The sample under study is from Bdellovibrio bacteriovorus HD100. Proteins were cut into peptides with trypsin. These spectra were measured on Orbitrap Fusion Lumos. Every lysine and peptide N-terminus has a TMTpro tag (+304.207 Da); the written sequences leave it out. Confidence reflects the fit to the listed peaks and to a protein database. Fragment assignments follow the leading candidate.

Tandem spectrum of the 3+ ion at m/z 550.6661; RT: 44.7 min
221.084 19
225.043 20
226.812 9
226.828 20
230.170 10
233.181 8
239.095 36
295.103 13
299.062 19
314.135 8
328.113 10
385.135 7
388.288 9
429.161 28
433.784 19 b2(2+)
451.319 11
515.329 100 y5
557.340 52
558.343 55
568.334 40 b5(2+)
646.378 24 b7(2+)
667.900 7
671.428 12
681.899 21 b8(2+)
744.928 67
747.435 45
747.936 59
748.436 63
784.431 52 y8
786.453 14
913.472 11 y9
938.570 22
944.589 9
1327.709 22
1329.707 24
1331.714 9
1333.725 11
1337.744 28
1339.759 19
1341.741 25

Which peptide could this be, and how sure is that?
{"KEPGDVGAIR": "very strong"}

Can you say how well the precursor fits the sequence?
Computed m/z 550.6659, giving +0.4 ppm error.

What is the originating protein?
Uncharacterized protein (Bd1593, Q6MMN3), residues 146 to 155.

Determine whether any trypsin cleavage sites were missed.
n = 1; after K1.